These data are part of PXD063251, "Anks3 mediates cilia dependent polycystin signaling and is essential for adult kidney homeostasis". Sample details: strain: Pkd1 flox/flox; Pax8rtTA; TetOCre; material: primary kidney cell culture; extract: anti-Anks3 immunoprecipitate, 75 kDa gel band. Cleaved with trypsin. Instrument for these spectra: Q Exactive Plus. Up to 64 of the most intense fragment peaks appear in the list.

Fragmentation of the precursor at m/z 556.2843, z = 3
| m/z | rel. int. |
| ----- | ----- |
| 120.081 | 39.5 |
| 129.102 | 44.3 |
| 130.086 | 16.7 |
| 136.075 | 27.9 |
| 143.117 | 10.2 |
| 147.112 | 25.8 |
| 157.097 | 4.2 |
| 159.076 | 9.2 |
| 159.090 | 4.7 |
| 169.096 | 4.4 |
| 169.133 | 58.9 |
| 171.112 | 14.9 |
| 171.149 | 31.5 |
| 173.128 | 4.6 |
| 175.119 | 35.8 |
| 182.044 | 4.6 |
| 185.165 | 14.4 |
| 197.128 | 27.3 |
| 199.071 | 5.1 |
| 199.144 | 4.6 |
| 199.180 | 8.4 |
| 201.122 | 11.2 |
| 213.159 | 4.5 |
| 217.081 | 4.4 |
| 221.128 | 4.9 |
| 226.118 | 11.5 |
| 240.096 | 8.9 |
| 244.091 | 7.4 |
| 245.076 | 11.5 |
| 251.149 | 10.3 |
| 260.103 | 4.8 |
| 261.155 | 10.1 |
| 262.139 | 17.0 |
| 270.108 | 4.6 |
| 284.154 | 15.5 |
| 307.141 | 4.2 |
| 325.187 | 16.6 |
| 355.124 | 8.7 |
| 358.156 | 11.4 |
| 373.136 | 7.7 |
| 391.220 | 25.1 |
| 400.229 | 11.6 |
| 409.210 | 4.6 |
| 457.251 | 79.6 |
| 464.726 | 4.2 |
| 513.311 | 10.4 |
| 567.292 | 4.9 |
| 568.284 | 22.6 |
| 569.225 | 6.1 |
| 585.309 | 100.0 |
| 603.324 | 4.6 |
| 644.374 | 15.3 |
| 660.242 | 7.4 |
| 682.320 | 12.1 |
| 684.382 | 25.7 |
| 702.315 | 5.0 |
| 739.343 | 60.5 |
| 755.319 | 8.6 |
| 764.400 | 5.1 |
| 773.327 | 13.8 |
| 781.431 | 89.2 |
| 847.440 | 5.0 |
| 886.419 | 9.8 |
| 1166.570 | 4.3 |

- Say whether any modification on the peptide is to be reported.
  No, none.

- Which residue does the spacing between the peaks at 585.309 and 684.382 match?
  The residue mass of valine (V) is 99.068, which matches the gap of 99.073.

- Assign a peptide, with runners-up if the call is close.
  1. ASEQDELLPVQGGPAR (99%)

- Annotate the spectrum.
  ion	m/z
y1	175.119
y4	400.229
y5	457.251
y6	585.309
y7	684.382
y8	781.431
y8++	391.220
b2	159.076
b6	660.242
b7	773.327
b8	886.419
y6-NH3	568.284
y8-NH3	764.400
b3-H2O	270.108
b7-H2O	755.319
internal PA	169.096
internal PV-CO	169.133
internal PV	197.128
internal SE-H2O	199.071
internal SE	217.081
internal GPA	226.118
internal QD	244.091
internal DE	245.076
internal PVQ	325.187
internal EQD-H2O	355.124
internal EQD	373.136

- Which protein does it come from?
  Little elongation complex subunit 1 (Ice1, E9Q286), residues 241 to 256.